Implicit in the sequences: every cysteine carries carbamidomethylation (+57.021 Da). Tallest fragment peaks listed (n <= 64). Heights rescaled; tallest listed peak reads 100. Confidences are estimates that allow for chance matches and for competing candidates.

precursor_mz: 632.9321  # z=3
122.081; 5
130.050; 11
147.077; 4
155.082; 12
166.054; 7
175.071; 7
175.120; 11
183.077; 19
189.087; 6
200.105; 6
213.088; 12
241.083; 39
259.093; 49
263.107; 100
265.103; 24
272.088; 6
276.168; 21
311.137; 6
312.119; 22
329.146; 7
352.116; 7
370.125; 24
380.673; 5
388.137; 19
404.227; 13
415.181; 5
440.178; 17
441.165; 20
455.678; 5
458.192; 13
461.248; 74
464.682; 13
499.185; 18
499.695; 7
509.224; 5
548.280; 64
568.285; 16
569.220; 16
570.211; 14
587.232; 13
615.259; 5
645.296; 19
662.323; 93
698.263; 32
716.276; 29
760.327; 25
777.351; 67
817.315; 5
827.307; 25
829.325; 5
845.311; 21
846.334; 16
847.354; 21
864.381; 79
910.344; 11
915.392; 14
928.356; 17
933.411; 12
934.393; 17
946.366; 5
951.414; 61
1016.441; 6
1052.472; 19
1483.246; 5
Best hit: QAEEEEETSSDNSGQTR - confident, 99%
Molecular formula: C71H113N23O38; Theoretical neutral mass: 1895.7617 Da; Explained intensity: 76%; Neutral mass: 1895.774 Da
Fragment matches: int SS-CO 147.077, int SS 175.071, y1 175.120, b2-NH3 183.077, int TS 189.087, b2 200.105, int EE-H2O 241.083, int EE 259.093, y2 276.168, b3-H2O 311.137, b3-NH3 312.119, b3 329.146, int EEE-H2O 370.125, int EEE 388.137, y3 404.227, b4-H2O 440.178, b4-NH3 441.165, b4 458.192, y4 461.248, y5 548.280, b5-H2O 569.220, b5-NH3 570.211, b5 587.232, y6-NH3 645.296, y6 662.323, b6-H2O 698.263, b6 716.276, y7-NH3 760.327, y7 777.351, b7-H2O 827.307, b7 845.311, y8-NH3 847.354, y8 864.381, b8-H2O 928.356, y9-H2O 933.411, y9-NH3 934.393, b8 946.366, y9 951.414, y10 1052.472

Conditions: Derived from Homo sapiens. The peptide ions were fragmented by HCD.